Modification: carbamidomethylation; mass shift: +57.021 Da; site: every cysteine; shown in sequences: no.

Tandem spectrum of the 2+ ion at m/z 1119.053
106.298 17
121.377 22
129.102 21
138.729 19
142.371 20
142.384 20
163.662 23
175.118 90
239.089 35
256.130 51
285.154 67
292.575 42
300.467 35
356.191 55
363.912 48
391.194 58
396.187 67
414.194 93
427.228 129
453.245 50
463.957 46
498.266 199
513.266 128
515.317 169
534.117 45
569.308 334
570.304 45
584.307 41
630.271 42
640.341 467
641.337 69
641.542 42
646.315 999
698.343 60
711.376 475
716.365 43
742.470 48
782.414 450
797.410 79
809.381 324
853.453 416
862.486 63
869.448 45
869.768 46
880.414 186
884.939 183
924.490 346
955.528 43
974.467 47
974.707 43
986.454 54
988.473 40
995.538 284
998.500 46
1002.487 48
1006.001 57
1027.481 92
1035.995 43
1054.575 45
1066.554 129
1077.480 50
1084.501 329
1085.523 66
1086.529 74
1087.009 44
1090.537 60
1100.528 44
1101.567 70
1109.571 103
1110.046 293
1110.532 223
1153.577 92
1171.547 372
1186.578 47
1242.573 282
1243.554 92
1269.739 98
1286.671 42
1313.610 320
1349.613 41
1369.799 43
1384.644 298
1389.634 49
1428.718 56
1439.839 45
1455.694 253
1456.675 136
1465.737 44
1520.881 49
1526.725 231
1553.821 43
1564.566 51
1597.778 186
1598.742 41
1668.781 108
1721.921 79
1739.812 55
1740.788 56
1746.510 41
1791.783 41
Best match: AAAAAAAAAAAAAAASGFAYPGTSER
Assignment confidence: 0.99
Competing matches: n/a
Molecular formula: C96H149N29O33; Bonds covered: 19 of 25; Neutral mass: 2236.091 Da; Stretches of unproven order: P21-T23, S24-E25
Annotation:
175.118  y1
256.130  internal PGT
285.154  b4
356.191  b5
391.194  y3
427.228  b6
498.266  b7
569.308  b8
640.341  b9
646.315  y6
711.376  b10
782.414  b11
809.381  y7
853.453  b12
880.414  y8
924.490  b13
995.538  b14
1027.481  y9
1066.554  b15
1084.501  y10
1110.046  p-H2O(2+)
1110.532  p-NH3(2+)
1153.577  b16
1171.547  y11
1242.573  y12
1313.610  y13
1384.644  y14
1428.718  b19
1455.694  y15
1526.725  y16
1597.778  y17
1668.781  y18
1739.812  y19

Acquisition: Sample conditions: run type: standard. Fragmentation by HCD. No biological sample was used; the peptides were synthesised.